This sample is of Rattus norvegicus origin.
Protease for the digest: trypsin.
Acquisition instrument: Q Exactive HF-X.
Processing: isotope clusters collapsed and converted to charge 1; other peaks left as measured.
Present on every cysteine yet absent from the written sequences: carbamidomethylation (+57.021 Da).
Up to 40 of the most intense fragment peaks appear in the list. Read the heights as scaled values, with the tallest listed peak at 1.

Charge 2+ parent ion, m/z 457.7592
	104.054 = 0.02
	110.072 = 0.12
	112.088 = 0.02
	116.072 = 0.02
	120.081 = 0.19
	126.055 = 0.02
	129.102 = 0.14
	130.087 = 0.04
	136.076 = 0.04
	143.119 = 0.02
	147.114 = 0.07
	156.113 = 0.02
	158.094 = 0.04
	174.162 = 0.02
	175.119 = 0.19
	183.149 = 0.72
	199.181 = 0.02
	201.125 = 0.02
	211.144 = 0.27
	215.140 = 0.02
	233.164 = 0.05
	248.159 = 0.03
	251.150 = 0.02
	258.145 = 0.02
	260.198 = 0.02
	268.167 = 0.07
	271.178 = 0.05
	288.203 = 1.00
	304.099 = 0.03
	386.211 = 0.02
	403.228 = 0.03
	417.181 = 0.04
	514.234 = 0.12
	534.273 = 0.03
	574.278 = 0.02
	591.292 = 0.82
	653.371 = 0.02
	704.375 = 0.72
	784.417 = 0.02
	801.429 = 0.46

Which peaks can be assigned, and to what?
104.05 (Imm-M), 112.09 (Imm-R-NH3), 158.09 (y(1)-NH3), 175.12 (y(1)), 183.15 (a(2)), 211.14 (b(2)), 268.17 (int. PLG), 271.18 (y(2)-NH3), 288.20 (y(2)), 304.10 (int. GMD), 403.23 (y(3)), 417.18 (int. LGMD), 514.23 (int. PLGMD), 534.27 (y(4)), 591.29 (y(5)), 704.38 (y(6)), 801.43 (y(7))

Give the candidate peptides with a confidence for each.
* IPLGMDLR (confidence 0.99)

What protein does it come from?
Splicing factor, arginine/serine-rich 14 (Predicted) (Sugp2, A6KA71), residues 288 to 295.

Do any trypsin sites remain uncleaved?
Count: 0.